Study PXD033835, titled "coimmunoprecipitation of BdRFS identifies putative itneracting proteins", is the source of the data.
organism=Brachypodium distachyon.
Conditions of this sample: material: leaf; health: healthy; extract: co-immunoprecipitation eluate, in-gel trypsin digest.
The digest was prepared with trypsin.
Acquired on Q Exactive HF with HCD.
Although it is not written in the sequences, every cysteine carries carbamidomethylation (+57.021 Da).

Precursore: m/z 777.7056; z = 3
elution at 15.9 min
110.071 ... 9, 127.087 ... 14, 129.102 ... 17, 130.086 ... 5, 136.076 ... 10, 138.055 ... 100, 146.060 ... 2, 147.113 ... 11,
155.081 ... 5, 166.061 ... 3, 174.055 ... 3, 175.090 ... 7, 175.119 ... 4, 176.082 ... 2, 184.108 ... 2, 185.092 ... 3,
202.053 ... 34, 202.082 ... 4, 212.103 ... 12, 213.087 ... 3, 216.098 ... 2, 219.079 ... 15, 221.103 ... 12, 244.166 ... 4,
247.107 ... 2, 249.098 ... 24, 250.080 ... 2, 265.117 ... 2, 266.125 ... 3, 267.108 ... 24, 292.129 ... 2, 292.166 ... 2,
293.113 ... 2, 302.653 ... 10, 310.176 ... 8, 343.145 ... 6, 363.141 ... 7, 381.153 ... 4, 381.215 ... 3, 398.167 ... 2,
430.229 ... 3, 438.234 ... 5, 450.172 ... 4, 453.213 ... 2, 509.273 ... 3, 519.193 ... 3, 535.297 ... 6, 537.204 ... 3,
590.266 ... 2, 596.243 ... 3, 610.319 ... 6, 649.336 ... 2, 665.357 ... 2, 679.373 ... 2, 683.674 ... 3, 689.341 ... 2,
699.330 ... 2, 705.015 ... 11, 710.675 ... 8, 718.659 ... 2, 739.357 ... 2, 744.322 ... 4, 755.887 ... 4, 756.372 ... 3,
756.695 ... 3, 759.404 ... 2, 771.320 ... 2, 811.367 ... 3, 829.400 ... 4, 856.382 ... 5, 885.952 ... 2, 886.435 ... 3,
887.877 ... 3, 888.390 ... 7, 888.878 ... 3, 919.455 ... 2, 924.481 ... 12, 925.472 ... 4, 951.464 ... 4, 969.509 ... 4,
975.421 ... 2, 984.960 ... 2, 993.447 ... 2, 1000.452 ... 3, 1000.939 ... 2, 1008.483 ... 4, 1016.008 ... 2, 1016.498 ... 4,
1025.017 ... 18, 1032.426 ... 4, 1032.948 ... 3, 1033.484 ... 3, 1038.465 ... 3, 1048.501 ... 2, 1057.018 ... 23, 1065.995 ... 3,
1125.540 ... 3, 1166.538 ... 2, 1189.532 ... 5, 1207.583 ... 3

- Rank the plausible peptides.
  AM(+15.99)PNMLM(+15.99)FRPADGKETAGAYK
Estimated confidence: near certain, 98%

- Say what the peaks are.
  1057.018	y19²⁺
1025.017	y19-CH4SO²⁺
129.102	y1-H2O
219.079	b2
924.481	y9
705.015	y19³⁺
147.113	y1
136.076	immonium Y
310.176	y2
610.319	y6
438.234	y4
130.086	y1-NH3
155.081	b2-CH4SO
829.400	y15²⁺
951.464	y17²⁺
1008.483	y18²⁺
755.887	y14²⁺
1207.583	y12
381.215	y3
756.372	precursor-CH4SO³⁺
509.273	y5
1048.501	y19-NH3²⁺
885.952	y16²⁺
292.166	y2-H2O
739.357	y7